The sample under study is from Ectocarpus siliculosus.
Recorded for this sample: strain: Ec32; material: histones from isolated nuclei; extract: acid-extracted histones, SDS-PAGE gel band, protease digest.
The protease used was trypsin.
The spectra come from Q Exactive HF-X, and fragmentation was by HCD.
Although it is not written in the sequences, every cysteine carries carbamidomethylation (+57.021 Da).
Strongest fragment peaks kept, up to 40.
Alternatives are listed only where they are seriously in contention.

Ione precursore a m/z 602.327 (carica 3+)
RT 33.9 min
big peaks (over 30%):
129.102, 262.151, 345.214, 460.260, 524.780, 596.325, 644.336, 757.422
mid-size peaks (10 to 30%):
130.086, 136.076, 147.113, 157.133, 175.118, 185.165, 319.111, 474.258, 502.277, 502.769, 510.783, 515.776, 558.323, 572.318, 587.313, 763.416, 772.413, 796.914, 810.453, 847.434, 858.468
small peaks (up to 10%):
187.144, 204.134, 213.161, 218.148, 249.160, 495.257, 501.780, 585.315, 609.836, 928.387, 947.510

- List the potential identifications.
  1. LVERPQSHTIGPLDSR - 0.99

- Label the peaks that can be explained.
  y2 262.151 | y6 644.336 | prec-H2O^3+ 596.325 | y7 757.422 | b9^2+ 524.780 | b9-H2O^2+ 515.776 | a2 185.165 | y8 858.468 | y5 587.313 | y1 175.118 | b8^2+ 474.258 | b14-H2O^2+ 763.416 | y14^2+ 796.914 | b14^2+ 772.413 | b7 810.453 | b10-H2O^2+ 572.318 | b11^2+ 609.836 | b2 213.161 | b8 947.510

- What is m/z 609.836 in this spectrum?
  What appears at m/z 609.836 is b11^2+, namely the first 11 residues (LVERPQSHTIG), charge 2+.